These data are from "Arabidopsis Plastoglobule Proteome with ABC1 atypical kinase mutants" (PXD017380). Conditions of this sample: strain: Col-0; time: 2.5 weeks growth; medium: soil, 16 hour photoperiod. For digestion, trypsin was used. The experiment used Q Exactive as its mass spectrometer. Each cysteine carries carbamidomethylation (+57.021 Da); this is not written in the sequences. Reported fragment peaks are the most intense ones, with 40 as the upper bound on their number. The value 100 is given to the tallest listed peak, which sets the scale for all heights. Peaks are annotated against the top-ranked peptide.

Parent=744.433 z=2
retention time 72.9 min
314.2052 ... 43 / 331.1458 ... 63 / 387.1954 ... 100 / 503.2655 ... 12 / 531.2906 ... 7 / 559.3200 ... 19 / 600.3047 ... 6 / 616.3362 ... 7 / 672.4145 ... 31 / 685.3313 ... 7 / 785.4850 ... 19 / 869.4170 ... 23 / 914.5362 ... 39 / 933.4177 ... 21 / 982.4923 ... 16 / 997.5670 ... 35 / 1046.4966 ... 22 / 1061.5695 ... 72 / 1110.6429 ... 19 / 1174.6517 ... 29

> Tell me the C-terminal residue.
Lysine (K)

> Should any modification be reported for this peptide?
Yes. Modification(s): oxidation on M5.

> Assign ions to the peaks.
559.3200 [y(5)]; 672.4145 [y(6)]; 785.4850 [y(7)]; 914.5362 [y(8)]; 1061.5695 [y(9)]; 531.2906 [y(9)^2+]; 1174.6517 [y(10)]; 314.2052 [b(3)]; 997.5670 [y(9)-64]

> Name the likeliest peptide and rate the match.
TVLIM(ox)ELINNIAK - very strong

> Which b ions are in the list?
b3.